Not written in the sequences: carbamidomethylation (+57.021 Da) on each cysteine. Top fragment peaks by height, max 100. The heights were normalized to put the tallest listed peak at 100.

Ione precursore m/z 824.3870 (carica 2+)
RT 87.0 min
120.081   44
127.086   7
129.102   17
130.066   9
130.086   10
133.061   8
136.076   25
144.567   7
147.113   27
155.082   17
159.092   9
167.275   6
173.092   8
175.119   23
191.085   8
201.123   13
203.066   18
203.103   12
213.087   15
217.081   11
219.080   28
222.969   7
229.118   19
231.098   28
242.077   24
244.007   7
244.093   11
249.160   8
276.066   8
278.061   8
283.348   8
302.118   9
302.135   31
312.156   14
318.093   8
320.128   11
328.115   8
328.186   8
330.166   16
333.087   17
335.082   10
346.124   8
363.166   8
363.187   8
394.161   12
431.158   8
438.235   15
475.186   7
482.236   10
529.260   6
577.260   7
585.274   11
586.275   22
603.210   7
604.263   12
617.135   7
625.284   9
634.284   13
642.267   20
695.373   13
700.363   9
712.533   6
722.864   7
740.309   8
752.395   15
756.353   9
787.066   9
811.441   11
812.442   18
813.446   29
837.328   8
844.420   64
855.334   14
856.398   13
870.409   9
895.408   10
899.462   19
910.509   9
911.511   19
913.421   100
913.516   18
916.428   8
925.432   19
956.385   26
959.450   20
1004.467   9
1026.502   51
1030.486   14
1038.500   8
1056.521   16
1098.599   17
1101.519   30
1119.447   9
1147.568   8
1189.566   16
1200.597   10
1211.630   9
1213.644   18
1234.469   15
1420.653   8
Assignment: IDTEYIGTICGSYR
Match confidence: very high, 99%
Could also be: none in contention
PTMs: only the fixed ones
Mass error: -1.0 ppm
Matched intensity: 25%
Bonds covered: 9 of 13
From protein: DNA polymerase (polb, A0A8C4EBK1)
Residues: 169-182
Organism: Dicentrarchus labrax
Residues the ladder does not order: I1-D2, T8-I9, G11-Y13
Interpreted peaks: 136.076 (Imm-Y), 175.119 (y1), 201.123 (a2), 229.118 (b2), 312.156 (b3-H2O), 328.115 (int. DTE-H2O), 330.166 (b3), 346.124 (int. DTE), 394.161 (int. TEY), 482.236 (y4), 604.263 (b5-H2O), 642.267 (y5), 856.398 (y7), 895.408 (y8-H2O), 913.421 (y8), 1026.502 (y9), 1189.566 (y10)
Likely co-fragmented peptide: M(ox)ATEVAADPLGDEWK (2+), giving 147.113 (y1), 219.080 (b2), 320.128 (b3), 577.260 (y4), 634.284 (y5), 844.420 (y7), 959.450 (y8), 1030.486 (y9), 1101.519 (y10), 1200.597 (y11)

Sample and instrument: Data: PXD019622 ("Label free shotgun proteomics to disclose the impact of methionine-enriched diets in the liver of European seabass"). Taxonomy: Dicentrarchus labrax. The sample: material: liver; time: 85 days of feeding. Digestion protease: trypsin. The mass spectrometer used for acquisition was Q Exactive.